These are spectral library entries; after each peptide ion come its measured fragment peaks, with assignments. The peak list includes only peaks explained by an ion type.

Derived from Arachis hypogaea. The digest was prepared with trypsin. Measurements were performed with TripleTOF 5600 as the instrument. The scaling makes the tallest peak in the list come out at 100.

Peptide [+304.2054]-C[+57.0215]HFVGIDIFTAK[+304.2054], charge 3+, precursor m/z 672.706
m/z:1133.5845 relInt:38 ann:b7
m/z:770.4701 relInt:24 ann:y4
m/z:749.3789 relInt:31 ann:b3
m/z:623.3953 relInt:27 ann:y3
m/z:602.2967 relInt:62 ann:b2
m/z:522.3514 relInt:30 ann:y2
m/z:453.2334 relInt:33 ann:b5^2
m/z:451.3168 relInt:100 ann:y1
m/z:437.2419 relInt:21 ann:a1
m/z:305.2093 relInt:45 ann:cleaved tag
m/z:110.0691 relInt:72 ann:immonium H
Confidence: high